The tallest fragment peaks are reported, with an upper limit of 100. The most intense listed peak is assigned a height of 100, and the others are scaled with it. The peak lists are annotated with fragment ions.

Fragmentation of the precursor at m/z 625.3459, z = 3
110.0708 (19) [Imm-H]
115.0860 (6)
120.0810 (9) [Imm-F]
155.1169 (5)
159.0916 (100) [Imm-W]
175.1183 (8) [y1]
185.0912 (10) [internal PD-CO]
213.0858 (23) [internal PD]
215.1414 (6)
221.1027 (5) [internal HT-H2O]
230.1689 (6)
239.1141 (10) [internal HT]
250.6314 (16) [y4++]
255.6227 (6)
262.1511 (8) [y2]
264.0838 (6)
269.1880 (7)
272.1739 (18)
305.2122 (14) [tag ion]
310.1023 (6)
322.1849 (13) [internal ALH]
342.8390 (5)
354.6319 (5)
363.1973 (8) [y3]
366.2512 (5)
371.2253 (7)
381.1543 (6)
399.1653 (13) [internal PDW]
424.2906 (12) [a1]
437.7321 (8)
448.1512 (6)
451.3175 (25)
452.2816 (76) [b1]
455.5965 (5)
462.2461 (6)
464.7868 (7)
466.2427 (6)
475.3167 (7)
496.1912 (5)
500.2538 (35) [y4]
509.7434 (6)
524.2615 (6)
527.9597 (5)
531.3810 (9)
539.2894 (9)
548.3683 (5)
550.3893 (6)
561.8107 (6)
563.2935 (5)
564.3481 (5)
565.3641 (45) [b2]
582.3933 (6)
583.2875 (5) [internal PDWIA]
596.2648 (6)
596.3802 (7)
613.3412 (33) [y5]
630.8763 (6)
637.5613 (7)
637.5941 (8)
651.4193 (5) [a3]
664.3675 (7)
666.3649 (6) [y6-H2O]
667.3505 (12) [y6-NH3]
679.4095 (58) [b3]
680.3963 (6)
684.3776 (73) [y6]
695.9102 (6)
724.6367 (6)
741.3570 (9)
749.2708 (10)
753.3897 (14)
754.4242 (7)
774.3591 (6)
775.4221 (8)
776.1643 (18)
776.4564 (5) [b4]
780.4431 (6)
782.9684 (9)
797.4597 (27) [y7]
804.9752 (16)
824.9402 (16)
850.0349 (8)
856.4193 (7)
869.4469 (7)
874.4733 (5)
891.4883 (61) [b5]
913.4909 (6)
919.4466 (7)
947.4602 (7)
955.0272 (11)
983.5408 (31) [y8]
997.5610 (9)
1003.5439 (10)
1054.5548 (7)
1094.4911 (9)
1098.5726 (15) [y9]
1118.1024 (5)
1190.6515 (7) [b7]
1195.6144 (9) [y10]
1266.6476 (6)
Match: (+304.21)-FINPDWIALHTSR
Assignment confidence: 0.99
Other possibilities: none found
Chemical formula: C81[13C]7H133N21[15N]2O22
Calculated monoisotopic mass: 1873.0171 Da
Precursor mass error: -0.7 ppm
Explained intensity: 60%
Source protein: Dolichyl pyrophosphate Man9GlcNAc2 alpha-1,3-glucosyltransferase (ALG6, Q9Y672)
Residues: 89-101
Measured neutral mass: 1873.016 Da

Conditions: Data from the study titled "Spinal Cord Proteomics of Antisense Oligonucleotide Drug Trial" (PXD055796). Sample from Homo sapiens. Sample details: run type: fraction series; material: spinal cord tissue; extract: high-pH reversed-phase peptide fraction; fraction: 25. Digestion protease: trypsin. Data were collected with HCD fragmentation on Orbitrap Astral.